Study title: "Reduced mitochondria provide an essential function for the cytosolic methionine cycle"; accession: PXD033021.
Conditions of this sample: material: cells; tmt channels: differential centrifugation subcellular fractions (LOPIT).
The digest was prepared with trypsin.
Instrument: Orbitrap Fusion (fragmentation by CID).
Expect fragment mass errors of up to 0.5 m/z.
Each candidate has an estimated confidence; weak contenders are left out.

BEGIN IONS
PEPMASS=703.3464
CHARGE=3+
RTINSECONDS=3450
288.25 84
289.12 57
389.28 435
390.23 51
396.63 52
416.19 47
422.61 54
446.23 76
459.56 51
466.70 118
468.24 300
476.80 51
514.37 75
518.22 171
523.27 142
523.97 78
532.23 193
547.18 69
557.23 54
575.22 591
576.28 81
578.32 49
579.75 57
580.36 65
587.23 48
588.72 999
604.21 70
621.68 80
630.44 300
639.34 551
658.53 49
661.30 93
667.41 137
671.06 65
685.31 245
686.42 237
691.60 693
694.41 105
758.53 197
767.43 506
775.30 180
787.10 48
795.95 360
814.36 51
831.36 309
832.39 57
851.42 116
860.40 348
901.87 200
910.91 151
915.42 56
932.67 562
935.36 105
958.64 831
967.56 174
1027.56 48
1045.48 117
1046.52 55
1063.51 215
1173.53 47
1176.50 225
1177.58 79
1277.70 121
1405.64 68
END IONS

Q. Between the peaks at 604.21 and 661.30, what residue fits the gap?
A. A residue mass of 57.02, that of glycine (G), matches the observed gap of 57.09.

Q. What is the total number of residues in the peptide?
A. The peptide has 17 residues.

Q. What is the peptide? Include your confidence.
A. {"[TMT6plex]-SETGGNC[Carbamidomethyl]QLTQQGETIR": "99%"}

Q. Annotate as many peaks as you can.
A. 288.25 = y2+ or y5++ | 389.28 = y3+ | 390.23 = y3+ isotope | 416.19 = y7++ | 446.23 = b2+ | 466.70 = y8++ | 468.24 = b7++ | 514.37 = y9-H2O++ | 518.22 = y4+ | 523.27 = y9++ or b8-H2O++ | 532.23 = b8++ | 547.18 = b3+ | 557.23 = y5-H2O+ | 575.22 = y5+ | 578.32 = y10-H2O++ | 579.75 = b9-H2O++ | 588.72 = b9++ | 604.21 = b4+ | 630.44 = b10-H2O++ | 639.34 = b10++ | 661.30 = b5+ | 667.41 = y11++ | 685.31 = y6-H2O+ | 694.41 = b11-H2O++ | 758.53 = b12-H2O++ | 767.43 = b12++ | 775.30 = b6+ | 795.95 = b13++ | 814.36 = y7-NH3+ | 831.36 = y7+ | 832.39 = y7+ isotope | 851.42 = b14-H2O++ | 860.40 = b14++ | 901.87 = b15-H2O++ | 910.91 = b15++ | 915.42 = y8-NH3+ | 935.36 = b7+ | 958.64 = b16-H2O++ | 967.56 = b16++ | 1027.56 = y9-H2O+ | 1045.48 = y9+ | 1046.52 = y9+ isotope | 1063.51 = b8+ | 1173.53 = y10+ | 1176.50 = b9+ | 1177.58 = b9+ isotope | 1405.64 = b11+

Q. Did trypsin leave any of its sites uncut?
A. No.

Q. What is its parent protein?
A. NAD(P) transhydrogenase, mitochondrial (PAPYR_8461, B0F474), residues 827 to 843.

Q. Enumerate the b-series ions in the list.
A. b2, b3, b4, b5, b6, b7, b8, b9, b10, b11, b12, b13, b14, b15 and b16.

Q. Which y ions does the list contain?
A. y3, y4, y5, y7, y8, y9, y10 and y11.